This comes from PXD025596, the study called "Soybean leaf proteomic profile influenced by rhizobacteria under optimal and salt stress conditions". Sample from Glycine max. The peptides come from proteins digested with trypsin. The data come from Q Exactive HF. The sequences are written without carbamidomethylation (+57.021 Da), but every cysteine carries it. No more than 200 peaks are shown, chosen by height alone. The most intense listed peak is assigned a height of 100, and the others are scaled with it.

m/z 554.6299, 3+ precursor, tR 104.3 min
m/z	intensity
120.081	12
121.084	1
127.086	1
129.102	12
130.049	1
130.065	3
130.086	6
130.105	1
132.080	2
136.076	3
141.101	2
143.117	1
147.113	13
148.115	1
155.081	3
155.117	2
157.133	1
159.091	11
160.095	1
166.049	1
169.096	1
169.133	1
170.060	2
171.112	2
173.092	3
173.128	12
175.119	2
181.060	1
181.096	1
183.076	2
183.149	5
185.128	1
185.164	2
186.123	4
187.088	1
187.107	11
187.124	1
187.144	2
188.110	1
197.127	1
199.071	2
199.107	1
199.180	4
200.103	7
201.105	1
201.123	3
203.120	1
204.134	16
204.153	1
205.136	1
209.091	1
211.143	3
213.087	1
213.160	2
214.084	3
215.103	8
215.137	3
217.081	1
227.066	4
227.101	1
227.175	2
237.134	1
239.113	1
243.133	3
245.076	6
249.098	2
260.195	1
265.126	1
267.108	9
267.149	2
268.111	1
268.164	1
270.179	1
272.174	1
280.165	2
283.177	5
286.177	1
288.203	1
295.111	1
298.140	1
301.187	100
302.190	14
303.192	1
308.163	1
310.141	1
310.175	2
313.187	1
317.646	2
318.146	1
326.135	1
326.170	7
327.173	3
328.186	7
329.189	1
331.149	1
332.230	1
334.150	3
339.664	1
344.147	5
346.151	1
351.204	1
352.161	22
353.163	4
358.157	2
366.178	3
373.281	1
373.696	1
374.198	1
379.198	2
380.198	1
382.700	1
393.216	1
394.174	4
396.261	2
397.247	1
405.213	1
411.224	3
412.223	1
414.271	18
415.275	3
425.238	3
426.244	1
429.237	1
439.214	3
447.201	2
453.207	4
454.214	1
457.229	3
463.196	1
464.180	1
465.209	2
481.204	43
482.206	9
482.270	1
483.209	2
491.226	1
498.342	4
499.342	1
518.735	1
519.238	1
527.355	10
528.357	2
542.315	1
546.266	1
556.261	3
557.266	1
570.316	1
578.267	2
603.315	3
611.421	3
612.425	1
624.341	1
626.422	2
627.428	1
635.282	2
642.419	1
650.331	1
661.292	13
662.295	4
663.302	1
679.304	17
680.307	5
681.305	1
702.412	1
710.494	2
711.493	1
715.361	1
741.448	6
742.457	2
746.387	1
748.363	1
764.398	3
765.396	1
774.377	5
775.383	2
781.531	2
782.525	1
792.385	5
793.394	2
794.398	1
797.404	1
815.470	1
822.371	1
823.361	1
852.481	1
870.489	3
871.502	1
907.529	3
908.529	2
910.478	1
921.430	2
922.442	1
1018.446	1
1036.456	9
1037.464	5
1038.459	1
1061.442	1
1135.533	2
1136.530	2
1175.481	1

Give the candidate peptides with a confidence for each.
DVHEPTIEDVLLPGK
Match confidence: confident

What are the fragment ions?
147.113 → y1+
204.134 → y2+
301.187 → y3+
414.271 → y4+
527.355 → y5+
626.422 → y6+
741.448 → y7+
870.489 → y8+
215.103 → b2+
352.161 → b3+
481.204 → b4+
679.304 → b6+
792.385 → b7+
921.430 → b8+
1036.456 → b9+
518.735 → b9++
1135.533 → b10+
129.102 → y1-H2O+
130.086 → y1-NH3+
186.123 → y2-H2O+
283.177 → y3-H2O+
396.261 → y4-H2O+
397.247 → y4-NH3+
852.481 → y8-H2O+
334.150 → b3-H2O+
463.196 → b4-H2O+
661.292 → b6-H2O+
331.149 → b6-H2O++
774.377 → b7-H2O+
1018.446 → b9-H2O+
187.107 → a2+
453.207 → a4+
764.398 → a7+
127.086 → int(PG-CO)
155.081 → int(PG)
171.112 → int(PT-CO)
181.096 → int(PT-H2O)
183.149 → int(LP-CO)
185.164 → int(VL-CO)
187.144 → int(TI-CO)
197.127 → int(TI-H2O)
199.107 → int(PT)
199.180 → int(LL-CO)
209.091 → int(EP-H2O)
211.143 → int(LP)
213.160 → int(VL)
215.137 → int(TI)
217.081 → int(ED-CO)
227.066 → int(ED-H2O)
227.101 → int(EP)
227.175 → int(LL)
237.134 → int(VH)
239.113 → int(HE-CO)
243.133 → int(IE)
245.076 → int(ED)
249.098 → int(HE-H2O)
267.108 → int(HE)
268.164 → int(LPG)
326.135 → int(EDV-H2O)
328.186 → int(DVL)
344.147 → int(EDV)
366.178 → int(VHE)
457.229 → int(IEDV)
465.209 → int(HEPT)
556.261 → int(PTIED)
148.115 → y1+ M+1
187.124 → y2-H2O+ M+1
188.110 → a2+ M+1
205.136 → y2+ M+1
268.111 → int(HE) M+1
302.190 → y3+ M+1
303.192 → y3+ M+2
329.189 → int(DVL) M+1
353.163 → b3+ M+1
415.275 → y4+ M+1
454.214 → a4+ M+1
482.206 → b4+ M+1
483.209 → b4+ M+2
519.238 → b9++ M+1
528.357 → y5+ M+1
557.266 → int(PTIED) M+1
627.428 → y6+ M+1
662.295 → b6-H2O+ M+1
663.302 → b6-H2O+ M+2
680.307 → b6+ M+1
681.305 → b6+ M+2
742.457 → y7+ M+1
765.396 → a7+ M+1
775.383 → b7-H2O+ M+1
793.394 → b7+ M+1
794.398 → b7+ M+2
922.442 → b8+ M+1
1037.464 → b9+ M+1
1038.459 → b9+ M+2
1136.530 → b10+ M+1

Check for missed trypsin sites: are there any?
No.

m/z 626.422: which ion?
m/z 626.422, ion y6+, the last 6 residues (VLLPGK), charge 1+.